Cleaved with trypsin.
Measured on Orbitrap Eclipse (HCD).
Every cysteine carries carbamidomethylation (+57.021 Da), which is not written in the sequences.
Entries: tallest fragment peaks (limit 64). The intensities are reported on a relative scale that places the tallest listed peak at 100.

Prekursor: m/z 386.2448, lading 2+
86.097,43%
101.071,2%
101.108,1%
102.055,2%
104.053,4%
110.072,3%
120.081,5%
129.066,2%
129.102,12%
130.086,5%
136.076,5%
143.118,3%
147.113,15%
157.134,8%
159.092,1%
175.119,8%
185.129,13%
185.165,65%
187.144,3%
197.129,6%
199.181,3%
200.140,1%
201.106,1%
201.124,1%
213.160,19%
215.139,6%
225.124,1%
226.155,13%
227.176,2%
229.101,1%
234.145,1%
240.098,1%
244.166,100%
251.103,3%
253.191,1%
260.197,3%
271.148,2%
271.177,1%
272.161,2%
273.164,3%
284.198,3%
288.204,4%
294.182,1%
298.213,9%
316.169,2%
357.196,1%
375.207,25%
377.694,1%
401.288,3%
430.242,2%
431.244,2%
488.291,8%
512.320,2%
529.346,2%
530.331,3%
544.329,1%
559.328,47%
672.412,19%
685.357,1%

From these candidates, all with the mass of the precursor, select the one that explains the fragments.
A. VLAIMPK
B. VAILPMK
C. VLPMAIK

VLAIMPK, choice A.

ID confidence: 99%
What each peak is:
mz,ion
244.166,y2
185.165,a2
559.328,y5
86.097,immonium L/I
375.207,y3
672.412,y6
213.160,b2
147.113,y1
226.155,y2-H2O
185.129,internal LA
129.102,y1-H2O
298.213,internal LAI
157.134,internal LA-CO
488.291,y4
130.086,y1-NH3
104.053,immonium M
284.198,b3
316.169,internal AIM
357.196,y3-H2O
229.101,internal MP
101.108,immonium K
201.106,internal MP-CO